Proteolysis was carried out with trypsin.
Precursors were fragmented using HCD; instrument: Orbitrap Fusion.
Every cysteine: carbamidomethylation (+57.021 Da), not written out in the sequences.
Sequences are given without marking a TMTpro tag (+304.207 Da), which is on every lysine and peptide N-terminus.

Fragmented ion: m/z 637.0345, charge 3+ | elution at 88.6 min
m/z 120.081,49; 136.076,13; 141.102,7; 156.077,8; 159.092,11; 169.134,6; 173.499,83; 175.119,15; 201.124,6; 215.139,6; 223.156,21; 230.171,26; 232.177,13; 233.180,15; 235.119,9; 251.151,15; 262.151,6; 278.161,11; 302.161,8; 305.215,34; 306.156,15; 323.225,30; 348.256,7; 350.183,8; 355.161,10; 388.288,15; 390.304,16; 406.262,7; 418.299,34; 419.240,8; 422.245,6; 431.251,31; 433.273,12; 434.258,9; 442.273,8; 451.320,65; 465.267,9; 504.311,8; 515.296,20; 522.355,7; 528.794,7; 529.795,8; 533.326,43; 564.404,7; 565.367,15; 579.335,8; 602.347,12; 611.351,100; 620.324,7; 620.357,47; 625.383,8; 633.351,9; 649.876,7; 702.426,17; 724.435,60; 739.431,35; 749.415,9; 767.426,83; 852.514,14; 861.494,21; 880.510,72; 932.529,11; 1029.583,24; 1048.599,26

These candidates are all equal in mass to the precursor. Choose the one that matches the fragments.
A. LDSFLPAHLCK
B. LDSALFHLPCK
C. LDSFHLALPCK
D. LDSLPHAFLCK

Answer: A
How many b and y ions match? 15 for A, 6 for B, 7 for C and 7 for D.

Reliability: firm
Fragment matches:
120.08  Imm-F
223.16  int. HL-CO
251.15  int. HL
305.22  intact tag
306.16  int. PAH
390.30  a1
418.30  b1
419.24  int. LPAH
431.25  y4++
451.32  y1
515.30  y6++
533.33  b2
602.35  b3-H2O
611.35  y2
620.36  b3
649.88  b9++
724.44  y3
739.43  a4
749.42  b4-H2O
767.43  b4
852.51  a5
861.49  y4
880.51  b5
932.53  y5
1029.58  y6
1048.60  b7